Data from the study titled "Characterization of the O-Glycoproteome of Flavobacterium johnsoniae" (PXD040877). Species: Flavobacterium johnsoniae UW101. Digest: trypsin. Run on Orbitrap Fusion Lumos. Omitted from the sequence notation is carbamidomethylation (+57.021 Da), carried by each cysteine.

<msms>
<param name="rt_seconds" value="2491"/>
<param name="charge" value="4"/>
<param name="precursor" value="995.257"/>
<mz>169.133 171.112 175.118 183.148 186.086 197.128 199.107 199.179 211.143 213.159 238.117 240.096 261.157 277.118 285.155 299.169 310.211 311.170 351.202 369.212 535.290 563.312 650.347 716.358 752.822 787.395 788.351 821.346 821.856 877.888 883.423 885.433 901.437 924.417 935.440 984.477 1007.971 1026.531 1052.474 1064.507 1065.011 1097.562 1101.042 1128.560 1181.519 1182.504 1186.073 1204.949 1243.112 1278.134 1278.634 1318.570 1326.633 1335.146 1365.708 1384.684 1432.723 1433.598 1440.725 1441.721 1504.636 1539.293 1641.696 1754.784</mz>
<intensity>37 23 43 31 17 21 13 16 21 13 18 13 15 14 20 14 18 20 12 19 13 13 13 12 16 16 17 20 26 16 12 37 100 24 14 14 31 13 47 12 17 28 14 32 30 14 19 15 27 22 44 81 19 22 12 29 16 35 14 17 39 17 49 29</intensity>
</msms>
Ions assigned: 169.133 is int. PV-CO, 171.112 is int. PT-CO, 175.118 is y1, 183.148 is a2, 186.086 is int. AN, 197.128 is int. PV, 199.107 is int. PT, 211.143 is b2, 213.159 is int. VI, 261.157 is int. LF, 277.118 is int. P(ox)Y, 285.155 is int. VNA, 299.169 is int. NAL, 310.211 is int. PVI, 311.170 is int. NPV, 351.202 is b4-H2O, 369.212 is b4, 563.312 is y5, 650.347 is y6, 716.358 is b7, 752.822 is y13 2+, 787.395 is b8, 821.346 is y14 2+, 877.888 is y15 2+, 883.423 is b9-H2O, 901.437 is b9, 924.417 is y8, 1007.971 is y17 2+, 1026.531 is y27 3+, 1052.474 is y9, 1064.507 is y18 2+, 1065.011 is y18 2+ isotope, 1097.562 is b11, 1128.560 is y19 2+, 1181.519 is y10, 1186.073 is y20 2+, 1278.134 is y22 2+, 1278.634 is y22 2+ isotope, 1318.570 is y11, 1326.633 is y23-NH3 2+, 1335.146 is y23 2+, 1384.684 is y24 2+, 1432.723 is y25-NH3 2+, 1433.598 is y12, 1504.636 is y13, 1539.293 is y27 2+, 1641.696 is y14, 1754.784 is y15
Match: LPTGP(ox)YAANPVIVNALDKLFILHADHEQNCSTSTVR
Match confidence: moderate
Other possibilities: none in contention